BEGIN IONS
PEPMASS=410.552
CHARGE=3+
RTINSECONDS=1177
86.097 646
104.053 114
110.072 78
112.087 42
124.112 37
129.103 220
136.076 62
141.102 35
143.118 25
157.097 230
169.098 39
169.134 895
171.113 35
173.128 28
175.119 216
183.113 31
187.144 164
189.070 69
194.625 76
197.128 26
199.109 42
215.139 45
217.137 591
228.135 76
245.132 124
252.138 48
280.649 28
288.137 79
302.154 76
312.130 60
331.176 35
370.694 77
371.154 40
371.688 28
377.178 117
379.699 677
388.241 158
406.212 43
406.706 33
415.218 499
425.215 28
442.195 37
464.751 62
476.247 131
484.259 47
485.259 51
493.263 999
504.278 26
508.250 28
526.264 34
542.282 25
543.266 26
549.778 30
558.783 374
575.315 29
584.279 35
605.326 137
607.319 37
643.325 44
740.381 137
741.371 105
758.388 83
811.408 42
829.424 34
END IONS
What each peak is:
175.119,y1
388.241,y3
194.625,y3 2+
252.138,y4 2+
280.649,y5 2+
331.176,y6 2+
758.388,y7
379.699,y7 2+
829.424,y8
415.218,y8 2+
464.751,y9 2+
493.263,y10 2+
558.783,y11 2+
245.132,b2
302.154,b3
485.259,y4-H2O
543.266,y5-NH3
643.325,y6-H2O
740.381,y7-H2O
741.371,y7-NH3
370.694,y7-H2O 2+
406.212,y8-H2O 2+
406.706,y8-NH3 2+
484.259,y10-H2O 2+
549.778,y11-H2O 2+
217.137,a2
129.103,internal GV-CO
141.102,internal AP-CO
143.118,internal VA-CO
157.097,internal GV
169.098,internal AP
171.113,internal VA
189.070,internal MG
199.109,internal PT
228.135,internal GVA
288.137,internal MGV
371.154,internal PTGN[Deamidated]
584.279,internal PTGN[Deamidated]GR
86.097,imm(L/I)
104.053,imm(M)
112.087,imm(R-NH3)
Match: LMGVAPTGN[Deamidated]GRR
Conf.: firm
Next best: none found
Monoisotopic mass: 1228.6346 Da
Protein match: Metalloprotease TldD (tldD, A0A6L9JU71)
Protein positions: 341-352
Species: Photorhabdus laumondii
Residues whose order the peaks leave open: G10-R11

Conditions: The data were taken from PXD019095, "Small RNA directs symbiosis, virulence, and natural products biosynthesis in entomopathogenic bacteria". The biological material was derived from Photorhabdus laumondii. Digestion protease: trypsin. The data come from Q Exactive.